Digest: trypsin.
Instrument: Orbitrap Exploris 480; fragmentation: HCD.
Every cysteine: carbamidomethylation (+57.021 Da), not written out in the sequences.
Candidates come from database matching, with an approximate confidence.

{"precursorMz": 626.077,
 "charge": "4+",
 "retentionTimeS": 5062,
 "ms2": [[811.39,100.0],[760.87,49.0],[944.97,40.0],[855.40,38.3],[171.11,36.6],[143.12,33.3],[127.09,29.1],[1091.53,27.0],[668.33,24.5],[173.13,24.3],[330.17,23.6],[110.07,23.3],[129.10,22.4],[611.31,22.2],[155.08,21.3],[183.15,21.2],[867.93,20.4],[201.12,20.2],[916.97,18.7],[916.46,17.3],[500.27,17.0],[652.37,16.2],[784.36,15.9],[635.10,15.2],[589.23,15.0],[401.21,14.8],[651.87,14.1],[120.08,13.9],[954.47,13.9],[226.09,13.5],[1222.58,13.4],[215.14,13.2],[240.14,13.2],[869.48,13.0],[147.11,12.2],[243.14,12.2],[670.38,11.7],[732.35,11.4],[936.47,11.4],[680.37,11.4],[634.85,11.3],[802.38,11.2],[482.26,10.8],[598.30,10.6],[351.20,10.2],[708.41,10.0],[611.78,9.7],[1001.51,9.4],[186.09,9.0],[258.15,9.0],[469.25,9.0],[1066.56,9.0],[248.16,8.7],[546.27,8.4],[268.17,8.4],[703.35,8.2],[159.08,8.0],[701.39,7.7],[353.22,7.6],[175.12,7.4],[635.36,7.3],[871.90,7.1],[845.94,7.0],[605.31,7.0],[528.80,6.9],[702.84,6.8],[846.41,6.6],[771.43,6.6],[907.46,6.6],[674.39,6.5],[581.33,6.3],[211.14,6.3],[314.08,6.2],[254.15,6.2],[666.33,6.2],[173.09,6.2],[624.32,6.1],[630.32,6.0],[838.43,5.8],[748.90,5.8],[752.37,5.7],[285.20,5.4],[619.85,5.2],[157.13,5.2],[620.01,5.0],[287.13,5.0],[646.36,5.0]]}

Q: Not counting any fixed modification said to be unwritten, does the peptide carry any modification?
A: No, none.

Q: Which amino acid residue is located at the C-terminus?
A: K, lysine.

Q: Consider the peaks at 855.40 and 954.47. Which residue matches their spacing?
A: For a gap of 99.07, the match is valine (V), with residue mass 99.07.

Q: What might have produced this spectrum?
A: VASIEIGPITGQIMHVAGEEGGHAK
Probability correct: 0.99

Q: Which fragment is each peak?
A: 110.07 -> immonium H | 127.09 -> internal GP-CO | 129.10 -> y1-H2O | 143.12 -> a2 | 147.11 -> y1 | 155.08 -> internal GP | 159.08 -> internal AS | 171.11 -> b2 | 183.15 -> internal PI-CO | 186.09 -> internal GQ | 201.12 -> y2-NH3 | 211.14 -> internal PI | 215.14 -> internal IT | 240.14 -> b3-H2O | 243.14 -> internal IE | 258.15 -> b3 | 268.17 -> internal IGP | 287.13 -> internal TGQ | 330.17 -> internal SIE | 353.22 -> b4-H2O | 401.21 -> internal ASIE | 469.25 -> y5 | 482.26 -> b5-H2O | 500.27 -> b5 | 546.27 -> y11++ | 598.30 -> y6 | 611.31 -> y18+++ | 611.78 -> y12++ | 630.32 -> y19+++ | 652.37 -> b7-H2O | 668.33 -> y13++ | 670.38 -> b7 | 732.35 -> y14++ | 752.37 -> y15-NH3++ | 760.87 -> y15++ | 784.36 -> y8 | 802.38 -> y16-H2O++ | 811.39 -> y16++ | 855.40 -> y9 | 867.93 -> y17++ | 907.46 -> y18-H2O++ | 916.46 -> y18++ | 944.97 -> y19++ | 954.47 -> y10 | 1001.51 -> y20++ | 1091.53 -> y11 | 1222.58 -> y12

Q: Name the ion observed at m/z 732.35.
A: m/z: 732.35 | Ion: y14++ | Description: the last 14 residues (QIMHVAGEEGGHAK), charge 2+